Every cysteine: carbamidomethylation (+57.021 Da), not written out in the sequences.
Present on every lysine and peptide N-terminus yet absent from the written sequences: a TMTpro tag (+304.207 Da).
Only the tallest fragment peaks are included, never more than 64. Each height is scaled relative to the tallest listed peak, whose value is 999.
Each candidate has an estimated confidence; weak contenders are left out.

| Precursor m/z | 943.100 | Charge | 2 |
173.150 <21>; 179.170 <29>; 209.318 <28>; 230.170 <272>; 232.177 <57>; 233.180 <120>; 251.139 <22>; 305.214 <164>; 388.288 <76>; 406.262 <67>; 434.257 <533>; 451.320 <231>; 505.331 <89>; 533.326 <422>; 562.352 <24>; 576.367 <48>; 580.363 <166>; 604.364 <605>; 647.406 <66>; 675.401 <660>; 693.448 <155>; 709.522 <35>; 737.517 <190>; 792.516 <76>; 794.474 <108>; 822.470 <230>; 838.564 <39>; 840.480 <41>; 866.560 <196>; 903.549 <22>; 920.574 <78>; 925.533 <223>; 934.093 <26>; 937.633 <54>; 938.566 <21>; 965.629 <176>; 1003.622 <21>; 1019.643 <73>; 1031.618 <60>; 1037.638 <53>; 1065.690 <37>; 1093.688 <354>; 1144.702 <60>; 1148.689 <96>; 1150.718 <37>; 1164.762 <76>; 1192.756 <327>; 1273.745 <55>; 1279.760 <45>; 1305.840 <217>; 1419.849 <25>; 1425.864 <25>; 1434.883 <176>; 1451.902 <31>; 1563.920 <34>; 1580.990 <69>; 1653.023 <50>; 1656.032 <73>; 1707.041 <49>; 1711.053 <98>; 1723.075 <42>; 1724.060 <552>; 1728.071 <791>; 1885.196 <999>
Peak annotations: 451.32 -> y1 +K | 580.36 -> y2 +E | 693.45 -> y3 +I | 792.52 -> y4 +V | 920.57 -> y5 +Q | 1019.64 -> y6 +V | 1148.69 -> y7 +E | 737.52 -> b1 +K | 866.56 -> b2 +E | 965.63 -> b3 +V | 1093.69 -> b4 +Q | 1192.76 -> b5 +V | 1305.84 -> b6 +I | 1434.88 -> b7 +E | 562.35 -> y2-H2O | 903.55 -> y5-NH3 | 709.52 -> a1 | 838.56 -> a2 | 937.63 -> a3 | 1065.69 -> a4 | 1164.76 -> a5 | 934.09 -> p-H2O++ | 1885.20 -> p | 305.21 -> whole tag
Best candidate: KEVQVIEK, 99%
Formula: C67[13C]21H152N14[15N]6O23
Monoisotopic mass: 1884.1866 Da
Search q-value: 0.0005
Protein match: Titin (TTN, Q8WZ42)
Taxon: Homo sapiens
Neutral mass: 1884.185 Da

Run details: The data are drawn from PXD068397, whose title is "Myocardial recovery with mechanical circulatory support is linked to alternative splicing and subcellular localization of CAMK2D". Sample from Homo sapiens. Peptides were produced with trypsin as the protease. Data acquired on Q Exactive HF-X. Fragment m/z values are singly charged equivalents where a charge could be assigned, and as recorded otherwise.